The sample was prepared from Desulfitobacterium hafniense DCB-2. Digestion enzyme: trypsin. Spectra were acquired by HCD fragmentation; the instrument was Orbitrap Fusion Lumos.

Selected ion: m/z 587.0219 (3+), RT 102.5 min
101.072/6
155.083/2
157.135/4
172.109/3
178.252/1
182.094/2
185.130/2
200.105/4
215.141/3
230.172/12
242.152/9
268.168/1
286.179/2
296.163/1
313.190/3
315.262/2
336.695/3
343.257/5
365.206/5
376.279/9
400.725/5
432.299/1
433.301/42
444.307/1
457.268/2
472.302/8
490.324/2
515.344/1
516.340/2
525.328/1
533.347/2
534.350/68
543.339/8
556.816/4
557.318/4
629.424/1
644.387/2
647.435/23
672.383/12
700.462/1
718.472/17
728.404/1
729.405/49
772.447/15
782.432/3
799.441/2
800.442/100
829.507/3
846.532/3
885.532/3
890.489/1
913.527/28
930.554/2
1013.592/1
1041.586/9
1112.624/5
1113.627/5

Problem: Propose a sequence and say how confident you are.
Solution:
  (+229.16)-IEAEGALQAITGK(+229.16) [99%]

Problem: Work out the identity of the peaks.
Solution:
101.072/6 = immonium Q
155.083/2 = ?
157.135/4 = AL-28 internal
172.109/3 = QA-28 internal
178.252/1 = ?
182.094/2 = ?
185.130/2 = AL internal
200.105/4 = QA internal
215.141/3 = IT internal
230.172/12 = whole tag
242.152/9 = LQ internal
268.168/1 = AIT-18 internal
286.179/2 = AIT internal
296.163/1 = ?
313.190/3 = ALQ internal
315.262/2 = a1
336.695/3 = ?
343.257/5 = b1
365.206/5 = ?
376.279/9 = y1
400.725/5 = ?
432.299/1 = ?
433.301/42 = y2
444.307/1 = a2
457.268/2 = ?
472.302/8 = b2
490.324/2 = ?
515.344/1 = a3
516.340/2 = y3-18
525.328/1 = b3-18
533.347/2 = ?
534.350/68 = y3
543.339/8 = b3
556.816/4 = ?
557.318/4 = ?
629.424/1 = y4-18
644.387/2 = y11(2+)
647.435/23 = y4
672.383/12 = b4
700.462/1 = y5-18
718.472/17 = y5
728.404/1 = ?
729.405/49 = b5
772.447/15 = a6
782.432/3 = b6-18
799.441/2 = ?
800.442/100 = b6
829.507/3 = y6-17
846.532/3 = y6
885.532/3 = a7
890.489/1 = ?
913.527/28 = b7
930.554/2 = ?
1013.592/1 = a8
1041.586/9 = b8
1112.624/5 = b9
1113.627/5 = b9 M+1

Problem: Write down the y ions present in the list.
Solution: y1, y2, y3, y4, y5, y6 and y11.

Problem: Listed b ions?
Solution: b1, b2, b3, b4, b5, b6, b7, b8 and b9.

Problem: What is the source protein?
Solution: Tetratricopeptide repeat protein (Dhaf_3013, B8FYW3), residues 327 to 339.

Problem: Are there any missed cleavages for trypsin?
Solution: Missed sites: 0.